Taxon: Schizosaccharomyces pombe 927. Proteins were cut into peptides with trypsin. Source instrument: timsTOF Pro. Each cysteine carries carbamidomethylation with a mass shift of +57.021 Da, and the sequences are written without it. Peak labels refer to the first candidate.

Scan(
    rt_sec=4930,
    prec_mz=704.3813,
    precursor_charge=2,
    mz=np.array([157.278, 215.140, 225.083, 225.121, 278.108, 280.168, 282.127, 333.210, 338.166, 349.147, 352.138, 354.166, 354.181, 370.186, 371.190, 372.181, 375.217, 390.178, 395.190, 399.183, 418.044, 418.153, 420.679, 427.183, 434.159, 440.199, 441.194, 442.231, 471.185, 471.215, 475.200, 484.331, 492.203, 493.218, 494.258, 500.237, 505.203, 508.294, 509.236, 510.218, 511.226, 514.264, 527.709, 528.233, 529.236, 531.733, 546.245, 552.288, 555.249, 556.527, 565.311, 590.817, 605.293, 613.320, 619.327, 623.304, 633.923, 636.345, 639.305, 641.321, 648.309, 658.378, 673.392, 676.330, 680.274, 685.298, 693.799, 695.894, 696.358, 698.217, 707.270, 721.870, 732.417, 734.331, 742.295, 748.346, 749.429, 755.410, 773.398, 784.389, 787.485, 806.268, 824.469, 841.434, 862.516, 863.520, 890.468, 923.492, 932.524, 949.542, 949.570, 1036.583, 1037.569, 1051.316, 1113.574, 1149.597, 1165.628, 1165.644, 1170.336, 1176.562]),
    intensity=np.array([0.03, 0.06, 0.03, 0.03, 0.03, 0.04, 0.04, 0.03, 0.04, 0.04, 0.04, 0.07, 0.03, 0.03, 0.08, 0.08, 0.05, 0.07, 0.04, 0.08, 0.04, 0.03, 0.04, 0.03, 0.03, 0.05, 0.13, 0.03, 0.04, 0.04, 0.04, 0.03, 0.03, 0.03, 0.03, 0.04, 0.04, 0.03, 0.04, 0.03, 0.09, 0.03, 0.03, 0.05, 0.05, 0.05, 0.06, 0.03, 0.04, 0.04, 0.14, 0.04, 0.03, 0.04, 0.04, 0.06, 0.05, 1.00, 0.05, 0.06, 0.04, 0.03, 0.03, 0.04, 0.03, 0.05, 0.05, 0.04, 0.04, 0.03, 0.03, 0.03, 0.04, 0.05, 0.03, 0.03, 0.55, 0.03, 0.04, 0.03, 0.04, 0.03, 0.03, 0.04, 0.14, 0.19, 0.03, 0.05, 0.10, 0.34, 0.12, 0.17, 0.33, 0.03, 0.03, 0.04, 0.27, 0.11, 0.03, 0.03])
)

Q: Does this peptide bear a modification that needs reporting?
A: The answer is no.

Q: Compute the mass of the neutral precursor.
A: 1406.748 Da, found by subtracting 1.00728 from the m/z and multiplying the difference by 2.

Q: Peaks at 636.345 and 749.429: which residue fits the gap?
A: The difference is 113.084, which corresponds to leucine or isoleucine (L/I), residue mass 113.084.

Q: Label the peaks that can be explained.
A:
- 565.311: y4
- 636.345: y5
- 749.429: y6
- 375.217: y6²⁺
- 862.516: y7
- 949.542: y8
- 1036.583: y9
- 1165.628: y10
- 372.181: b3
- 546.245: b5
- 619.327: y5-NH3
- 732.417: y6-NH3
- 932.524: y8-NH3
- 225.121: b2-H2O
- 354.166: b3-H2O
- 441.194: b4-H2O
- 528.233: b5-H2O
- 641.321: b6-H2O
- 215.140: a2

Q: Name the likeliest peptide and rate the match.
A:
1) EIESSLIANYLR [0.99]